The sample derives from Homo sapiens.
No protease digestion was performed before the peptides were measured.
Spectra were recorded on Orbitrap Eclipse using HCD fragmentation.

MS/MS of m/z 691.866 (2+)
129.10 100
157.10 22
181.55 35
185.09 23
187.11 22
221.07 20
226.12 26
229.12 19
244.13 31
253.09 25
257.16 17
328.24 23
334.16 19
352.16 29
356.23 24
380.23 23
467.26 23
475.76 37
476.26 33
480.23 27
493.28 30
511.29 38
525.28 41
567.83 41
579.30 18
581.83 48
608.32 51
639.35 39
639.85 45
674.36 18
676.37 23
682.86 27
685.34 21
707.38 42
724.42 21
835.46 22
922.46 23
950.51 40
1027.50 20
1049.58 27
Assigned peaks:
221.07  y2 +DS
334.16  y3 +L
1027.50  y9
257.16  b3 +KGA
356.23  b4 +V
493.28  b5 +H
608.32  b6 +D
707.38  b7 +V
835.46  b8 +K
950.51  b9 +D
475.76  b9 2+
1049.58  b10 +V
525.28  b10 2+
581.83  b11 2+ +L
639.35  b12 2+ +D
476.26  b5-NH3
682.86  prec-H2O 2+
229.12  int. LD
244.13  int. KD
253.09  int. HD
352.16  int. VHD
639.85  b12 2+ isotope
Match: KGAVHDVKDVLDS (confidence 0.99)
PTMs: none; Theoretical neutral mass: 1381.7201 Da; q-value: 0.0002; Protein: Dermcidin (DCD, P81605); Protein positions: 96-108